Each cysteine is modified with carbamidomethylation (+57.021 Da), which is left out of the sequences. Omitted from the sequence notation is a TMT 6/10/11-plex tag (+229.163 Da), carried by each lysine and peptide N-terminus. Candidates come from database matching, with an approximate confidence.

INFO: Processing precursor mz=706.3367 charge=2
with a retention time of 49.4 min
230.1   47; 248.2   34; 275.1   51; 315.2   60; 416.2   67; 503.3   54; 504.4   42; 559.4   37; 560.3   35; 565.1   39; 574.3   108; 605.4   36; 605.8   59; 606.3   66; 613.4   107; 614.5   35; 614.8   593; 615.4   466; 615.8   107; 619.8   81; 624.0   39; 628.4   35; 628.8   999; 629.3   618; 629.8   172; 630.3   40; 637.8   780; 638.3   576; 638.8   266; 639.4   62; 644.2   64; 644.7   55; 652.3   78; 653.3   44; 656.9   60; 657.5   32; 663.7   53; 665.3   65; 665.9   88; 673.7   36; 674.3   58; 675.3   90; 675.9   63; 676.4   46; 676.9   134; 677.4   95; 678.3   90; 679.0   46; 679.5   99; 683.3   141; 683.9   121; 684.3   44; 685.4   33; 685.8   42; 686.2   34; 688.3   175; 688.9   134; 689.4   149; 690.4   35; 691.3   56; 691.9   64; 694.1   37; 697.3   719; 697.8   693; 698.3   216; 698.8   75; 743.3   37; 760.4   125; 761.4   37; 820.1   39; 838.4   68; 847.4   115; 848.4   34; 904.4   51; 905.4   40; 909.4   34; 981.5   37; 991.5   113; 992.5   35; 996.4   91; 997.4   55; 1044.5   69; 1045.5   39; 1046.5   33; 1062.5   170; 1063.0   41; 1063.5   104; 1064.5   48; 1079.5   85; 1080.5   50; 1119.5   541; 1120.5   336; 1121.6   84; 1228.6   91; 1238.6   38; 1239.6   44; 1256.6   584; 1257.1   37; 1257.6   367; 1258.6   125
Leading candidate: WSAWSGSAGHH [99%]
PTMs: only the fixed ones
Theoretical neutral mass: 1410.6632 Da
Error: -3.1 ppm
Share of listed intensity explained: 35%
Bond coverage: 10 of 10
Protein match: Beta-crystallin A2 (CRYBA2, P26444)
Species: Bos taurus
Order not fixed by the main ion series: none
Peak labels: 628.8: b(10)++, 697.3: p-H2O++, 1256.6: b(10)+, 1119.5: b(9)+, 1120.5: b(9)+ isotope, 1062.5: b(8)+, 760.4: b(4)+, 847.4: b(5)+, 991.5: b(7)+, 574.3: b(3)+, 996.4: y(10)+, 1228.6: a(10)+, 652.3: y(7)+, 1044.5: b(8)-H2O+, 838.4: y(8)+, 416.2: b(1)+, 997.4: y(10)+ isotope, 503.3: b(2)+, 275.1: y(2)-H2O+, 904.4: b(6)+, 653.3: y(7)+ isotope, 1045.5: b(8)-H2O+ isotope, 565.1: y(6)+, 1238.6: b(10)-H2O+, 761.4: b(4)+ isotope, 992.5: b(7)+ isotope, 909.4: y(9)+, 848.4: b(5)+ isotope

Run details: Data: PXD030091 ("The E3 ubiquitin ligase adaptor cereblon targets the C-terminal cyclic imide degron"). The study covers Homo sapiens and Bos taurus. Conditions of this sample: material: eye lens; extract: tryptic peptides, high-pH reversed-phase fraction; fraction: 4. Proteolysis: trypsin. Tandem mass spectra were obtained on Orbitrap Fusion Lumos by means of CID fragmentation. MS2 resolution: low (0.5 m/z tolerance).